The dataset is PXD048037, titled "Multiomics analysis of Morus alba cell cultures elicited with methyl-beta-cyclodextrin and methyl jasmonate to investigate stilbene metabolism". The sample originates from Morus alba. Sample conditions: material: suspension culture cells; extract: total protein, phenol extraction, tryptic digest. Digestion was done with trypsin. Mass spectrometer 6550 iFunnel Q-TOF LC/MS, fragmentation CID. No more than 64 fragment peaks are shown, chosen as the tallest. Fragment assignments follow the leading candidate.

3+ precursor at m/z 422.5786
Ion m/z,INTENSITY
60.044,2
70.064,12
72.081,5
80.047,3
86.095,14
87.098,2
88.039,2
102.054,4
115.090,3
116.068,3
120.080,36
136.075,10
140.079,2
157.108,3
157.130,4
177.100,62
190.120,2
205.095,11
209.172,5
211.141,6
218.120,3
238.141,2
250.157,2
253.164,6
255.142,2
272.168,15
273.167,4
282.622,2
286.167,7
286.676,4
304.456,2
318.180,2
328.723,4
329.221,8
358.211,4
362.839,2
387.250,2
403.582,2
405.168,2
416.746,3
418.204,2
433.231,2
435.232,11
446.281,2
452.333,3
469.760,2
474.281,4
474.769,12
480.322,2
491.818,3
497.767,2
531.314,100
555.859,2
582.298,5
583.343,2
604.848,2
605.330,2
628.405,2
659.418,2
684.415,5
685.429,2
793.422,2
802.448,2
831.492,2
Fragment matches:
70.064	imm(P)
86.095	imm(L/I)
87.098	imm(L/I) isotope
120.080	imm(F)
136.075	imm(Y)
157.108	y1-H2O
177.100	a2
205.095	b2
211.141	internal-PL
218.120	y3++
255.142	y2-NH3
272.168	y2
286.167	b5++
318.180	b3
358.211	internal-PLF
418.204	y3-NH3
435.232	y3
474.281	b4
474.769	y7++
497.767	b8++
531.314	y8++
582.298	y4
604.848	y9++
684.415	b6
831.492	b7
Sequence: GFLRPLFYPR
Chance of being right: 0.99
Alternatives: nothing close
Precursor mass error: +4.7 ppm
Explained intensity: 75%
Bonds covered: 8 of 9
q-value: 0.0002
Source protein: Putative quinone-oxidoreductase-like protein (L484_015814, W9RLQ1)
Observed mass: 1264.714 Da